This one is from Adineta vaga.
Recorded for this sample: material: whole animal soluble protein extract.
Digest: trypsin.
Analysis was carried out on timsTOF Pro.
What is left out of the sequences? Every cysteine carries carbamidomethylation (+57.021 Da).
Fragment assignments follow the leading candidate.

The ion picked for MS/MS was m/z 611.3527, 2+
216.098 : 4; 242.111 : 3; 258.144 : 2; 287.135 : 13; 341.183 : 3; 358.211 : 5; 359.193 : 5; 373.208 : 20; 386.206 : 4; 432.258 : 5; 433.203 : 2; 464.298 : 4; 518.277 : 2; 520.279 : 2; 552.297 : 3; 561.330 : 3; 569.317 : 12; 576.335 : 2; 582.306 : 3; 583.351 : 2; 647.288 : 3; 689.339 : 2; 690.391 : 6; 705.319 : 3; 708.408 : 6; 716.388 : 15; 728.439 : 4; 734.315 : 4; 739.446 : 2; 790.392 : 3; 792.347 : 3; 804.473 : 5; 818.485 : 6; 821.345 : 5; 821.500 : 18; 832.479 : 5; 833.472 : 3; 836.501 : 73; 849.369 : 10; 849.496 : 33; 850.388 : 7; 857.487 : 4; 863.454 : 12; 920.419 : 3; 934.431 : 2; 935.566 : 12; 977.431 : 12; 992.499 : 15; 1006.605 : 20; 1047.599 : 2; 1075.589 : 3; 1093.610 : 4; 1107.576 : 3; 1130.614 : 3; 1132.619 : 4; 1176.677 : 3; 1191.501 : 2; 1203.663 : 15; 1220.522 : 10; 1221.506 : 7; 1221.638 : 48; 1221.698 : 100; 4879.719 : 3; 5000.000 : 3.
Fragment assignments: 216.098 is b2+, 258.144 is y2-H2O+, 287.135 is b3+, 358.211 is a4+, 373.208 is y3+, 386.206 is b4+, 464.298 is internal PRPI, 583.351 is y5+, 690.391 is internal PRPIPE, 739.446 is y6+, 818.485 is y7-H2O+, 821.500 is a8+, 836.501 is y7+, 849.496 is b8+, 935.566 is y8+, 1006.605 is y9+, 1047.599 is a10+, 1075.589 is b10+, 1221.698 is precursor+
Match: TNAVPRPIPEK (prob. 0.99)
PTMs: none
Formula: C54H92N16O16
Calculated monoisotopic mass: 1220.6877 Da
Share of listed intensity explained: 54%
Observed mass: 1220.691 Da
Residues whose order the peaks leave open: T1-N2, P7-I8, P9-E10